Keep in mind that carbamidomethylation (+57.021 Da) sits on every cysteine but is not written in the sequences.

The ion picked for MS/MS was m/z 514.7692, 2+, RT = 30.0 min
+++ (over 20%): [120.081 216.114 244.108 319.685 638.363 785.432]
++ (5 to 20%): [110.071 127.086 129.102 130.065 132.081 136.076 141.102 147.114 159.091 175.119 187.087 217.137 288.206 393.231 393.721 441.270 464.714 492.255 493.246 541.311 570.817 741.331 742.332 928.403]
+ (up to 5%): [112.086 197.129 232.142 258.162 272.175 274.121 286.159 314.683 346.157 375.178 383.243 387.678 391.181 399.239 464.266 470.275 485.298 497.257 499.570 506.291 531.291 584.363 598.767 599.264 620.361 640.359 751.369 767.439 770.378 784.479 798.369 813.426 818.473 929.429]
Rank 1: GWFPASHVK
Conf.: 99%
Chemical formula: C50H69N13O11; Calculated mass: 1027.5240 Da; Intensity explained: 60%; Measured neutral mass: 1027.524 Da; Order not fixed by the main ion series: G1-W2, H7-V8
Peak assignments: 147.114 (y1), 383.243 (y3), 470.275 (y4), 541.311 (y5), 638.363 (y6), 319.685 (y6++), 785.432 (y7), 244.108 (b2), 391.181 (b3), 129.102 (y1-H2O), 620.361 (y6-H2O), 216.114 (a2), 492.255 (internal PASHV), 110.071 (immonium H), 120.081 (immonium F), 159.091 (immonium W)

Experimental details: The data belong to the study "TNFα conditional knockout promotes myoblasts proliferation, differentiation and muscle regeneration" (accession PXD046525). organism=Mus musculus. Conditions of this sample: material: primary myoblasts; genotype: floxed control (Tnf flox); time: 2 days differentiation; extract: nuclear protein fraction. Proteolytic enzyme: trypsin. MS/MS on Orbitrap Exploris 480, fragmentation by HCD.